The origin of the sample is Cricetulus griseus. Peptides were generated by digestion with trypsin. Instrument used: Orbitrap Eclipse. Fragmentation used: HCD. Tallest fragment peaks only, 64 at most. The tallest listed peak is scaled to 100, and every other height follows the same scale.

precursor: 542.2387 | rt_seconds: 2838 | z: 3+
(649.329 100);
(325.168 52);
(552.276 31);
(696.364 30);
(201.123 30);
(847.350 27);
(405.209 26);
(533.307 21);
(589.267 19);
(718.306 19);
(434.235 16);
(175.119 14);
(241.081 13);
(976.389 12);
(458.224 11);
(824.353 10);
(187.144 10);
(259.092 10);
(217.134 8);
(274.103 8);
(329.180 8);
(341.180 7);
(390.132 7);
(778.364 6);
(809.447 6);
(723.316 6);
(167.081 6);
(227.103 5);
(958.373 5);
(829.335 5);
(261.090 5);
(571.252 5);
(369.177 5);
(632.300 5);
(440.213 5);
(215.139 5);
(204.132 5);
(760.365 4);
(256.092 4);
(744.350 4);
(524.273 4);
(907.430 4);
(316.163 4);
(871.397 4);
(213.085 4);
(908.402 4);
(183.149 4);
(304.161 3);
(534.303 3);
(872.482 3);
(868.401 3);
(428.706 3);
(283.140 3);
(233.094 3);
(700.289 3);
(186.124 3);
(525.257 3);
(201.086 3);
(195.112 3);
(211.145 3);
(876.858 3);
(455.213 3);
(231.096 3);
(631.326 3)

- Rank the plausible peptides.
  KAEEMEEEPFTER
Reliability: very likely, 90%
Competing matches: none

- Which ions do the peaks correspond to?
  y1 at 175.119, y2 at 304.161, y3 at 405.209, y4 at 552.276, y5 at 649.329, y5++ at 325.168, y6 at 778.364, b3 at 329.180, b4 at 458.224, b5 at 589.267, b6 at 718.306, b7 at 847.350, b8 at 976.389, y5-NH3 at 632.300, y5-H2O++ at 316.163, y6-H2O at 760.365, b4-H2O at 440.213, b5-H2O at 571.252, b6-H2O at 700.289, b7-H2O at 829.335, b8-H2O at 958.373, internal-AE at 201.086, internal-TE-H2O at 213.085, internal-EP at 227.103, internal-TE at 231.096, internal-EM-CO at 233.094, internal-EE-H2O at 241.081, internal-EE at 259.092, internal-EM at 261.090, internal-EEM at 390.132
Likely also present: GDTLYVGTTR, charge 2, m/z 541.77; its peaks: b3 at 274.103, y4 at 434.235, y5 at 533.307, y6 at 696.364, y7 at 809.447